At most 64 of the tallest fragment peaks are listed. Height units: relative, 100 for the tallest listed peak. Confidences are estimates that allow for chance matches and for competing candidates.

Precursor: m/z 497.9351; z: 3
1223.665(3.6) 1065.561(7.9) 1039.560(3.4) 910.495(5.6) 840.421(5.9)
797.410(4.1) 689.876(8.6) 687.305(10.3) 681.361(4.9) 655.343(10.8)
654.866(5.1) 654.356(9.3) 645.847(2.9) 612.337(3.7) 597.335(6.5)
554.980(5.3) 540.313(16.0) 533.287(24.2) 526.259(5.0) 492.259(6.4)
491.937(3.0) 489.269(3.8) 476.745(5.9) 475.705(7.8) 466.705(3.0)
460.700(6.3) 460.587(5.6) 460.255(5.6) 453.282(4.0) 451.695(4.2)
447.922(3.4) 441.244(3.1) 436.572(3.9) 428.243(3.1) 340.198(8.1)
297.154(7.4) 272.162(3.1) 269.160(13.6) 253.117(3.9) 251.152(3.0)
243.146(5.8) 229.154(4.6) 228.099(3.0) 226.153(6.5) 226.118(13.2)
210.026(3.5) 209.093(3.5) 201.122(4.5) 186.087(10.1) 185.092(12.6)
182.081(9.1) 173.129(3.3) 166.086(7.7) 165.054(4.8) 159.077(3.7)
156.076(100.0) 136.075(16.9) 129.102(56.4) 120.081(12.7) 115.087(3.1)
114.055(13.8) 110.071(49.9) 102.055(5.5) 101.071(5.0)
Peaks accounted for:
- y5, 540.313
- y6 +N, 654.356
- y10²⁺, 533.287
- b2 +AN, 186.087
- b10, 1065.561
- y3-H2O, 272.162
- precursor-NH3³⁺, 492.259
- internal VNNL, 441.244
- internal PTVNN, 526.259
- immonium Q, 101.071
- immonium H, 110.071
Possible sequences:
  ANQIPTVNNLHVTA: 90%
Modified residues: none
Calculated monoisotopic mass: 1490.7841 Da
Order taken from the database: A1-N2, Q3-I4, P5-N8, H11-A14

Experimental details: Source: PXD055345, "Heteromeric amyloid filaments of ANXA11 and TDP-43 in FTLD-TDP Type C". Taxonomy: Homo sapiens. Conditions of this sample: material: prefrontal cortex, sarkosyl-insoluble filament extract; clinical group: FTLD-TDP type C; extract: sarkosyl-insoluble, chymotrypsin digest; fraction: 2. The proteins underwent chymotrypsin digestion. Spectra were acquired by HCD fragmentation; the instrument was Q Exactive Plus.